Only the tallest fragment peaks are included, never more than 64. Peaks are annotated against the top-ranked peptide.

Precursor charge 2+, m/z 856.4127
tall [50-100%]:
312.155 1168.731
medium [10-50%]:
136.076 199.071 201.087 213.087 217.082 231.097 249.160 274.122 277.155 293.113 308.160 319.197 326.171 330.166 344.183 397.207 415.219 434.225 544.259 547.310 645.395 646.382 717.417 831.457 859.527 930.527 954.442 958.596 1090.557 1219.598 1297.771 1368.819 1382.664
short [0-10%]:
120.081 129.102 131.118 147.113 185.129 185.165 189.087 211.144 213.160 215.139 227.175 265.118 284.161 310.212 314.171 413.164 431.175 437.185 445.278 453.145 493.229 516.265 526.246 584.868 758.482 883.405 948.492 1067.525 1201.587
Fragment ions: 147.113 y1, 319.197 y3, 434.225 y4, 547.310 y5, 646.382 y6, 717.417 y7, 831.457 y8, 930.527 y9, 1090.557 y10, 1219.598 y11, 1382.664 y12, 217.082 b2, 330.166 b3, 493.229 b4, 129.102 y1-H2O, 1201.587 y11-H2O, 199.071 b2-H2O, 312.155 b3-H2O, 189.087 a2, 185.165 internal-VL-CO, 213.160 internal-VL, 215.139 internal-TL, 249.160 internal-LY-CO, 265.118 internal-YE-CO, 277.155 internal-LY, 293.113 internal-YE, 453.145 internal-YEC[Carbamidomethyl], 136.076 imm. Y
Proposed peptides:
1. DTLYEC[Carbamidomethyl]VNAVLDTAK: 99%
Molecular formula: C73H118N18O27S | Calculated monoisotopic mass: 1710.8135 Da | Error: -1.5 ppm | Intensity explained: 52% | Bonds covered: 12 of 14 | Species: Psylliodes chrysocephalus | Neutral mass: 1710.811 Da | Order taken from the database: D1-T2, T13-A14

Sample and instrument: Organism: Psylliodes chrysocephalus. Sample details: material: whole body, adult females (pool of 4). Protease for the digest: trypsin. Instrument used: Q Exactive. Fragmentation used: HCD.